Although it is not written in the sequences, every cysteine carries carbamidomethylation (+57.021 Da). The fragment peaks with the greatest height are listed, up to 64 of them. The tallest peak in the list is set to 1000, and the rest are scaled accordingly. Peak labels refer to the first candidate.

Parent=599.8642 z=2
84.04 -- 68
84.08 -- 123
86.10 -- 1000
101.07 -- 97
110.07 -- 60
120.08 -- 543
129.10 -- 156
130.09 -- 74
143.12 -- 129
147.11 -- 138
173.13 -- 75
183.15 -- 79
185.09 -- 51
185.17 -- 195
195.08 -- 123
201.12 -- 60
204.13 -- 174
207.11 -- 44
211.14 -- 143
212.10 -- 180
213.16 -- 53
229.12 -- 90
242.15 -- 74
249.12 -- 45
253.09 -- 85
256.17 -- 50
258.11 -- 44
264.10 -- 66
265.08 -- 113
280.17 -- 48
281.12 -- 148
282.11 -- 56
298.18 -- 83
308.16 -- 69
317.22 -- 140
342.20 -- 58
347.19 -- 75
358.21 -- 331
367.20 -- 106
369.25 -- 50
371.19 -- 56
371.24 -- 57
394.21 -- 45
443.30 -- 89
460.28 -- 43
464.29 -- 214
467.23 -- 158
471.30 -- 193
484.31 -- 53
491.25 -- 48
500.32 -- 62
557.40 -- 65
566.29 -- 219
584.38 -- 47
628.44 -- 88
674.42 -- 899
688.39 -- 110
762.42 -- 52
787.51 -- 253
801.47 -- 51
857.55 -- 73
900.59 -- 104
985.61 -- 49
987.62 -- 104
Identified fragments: 147.11 is y1 | 204.13 is y2 | 317.22 is y3 | 464.29 is y4 | 674.42 is y6 | 787.51 is y7 | 900.59 is y8 | 987.62 is y9 | 212.10 is b2 | 129.10 is y1-H2O | 130.09 is y1-NH3 | 195.08 is b2-NH3 | 281.12 is b3-H2O | 282.11 is b3-NH3 | 394.21 is b4-H2O | 173.13 is internal SI-CO | 183.15 is internal IP-CO | 185.09 is internal PS | 201.12 is internal SI | 211.14 is internal IP | 280.17 is internal PSI-H2O | 298.18 is internal PSI | 358.21 is internal PIF | 471.30 is internal IPIF | 84.08 is Imm-K-NH3 | 86.10 is Imm-L/I | 120.08 is Imm-F
ID: NPSIIPIFIGK - near certain
Modified residues: none; Molecular formula: C58H95N13O14; Precursor error: +1.4 ppm; From protein: ABC transporter, solute-binding protein (FUT82_12855, A0A0B7H1U7)
Probably mixed in: TIHDVPVFSIDLIAEK, 3+, precursor 599.67. Ions: 347.19 is y3 | 460.28 is y4 | 467.23 is b4 | 566.29 is b5 | 688.39 is y6 | 762.42 is b7 | 801.47 is y7

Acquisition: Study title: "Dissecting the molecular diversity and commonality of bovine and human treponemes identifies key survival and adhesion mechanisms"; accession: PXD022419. Sample conditions: organism: Treponema phagedenis; material: cell pellet. Protease used: trypsin. Recorded on Q Exactive.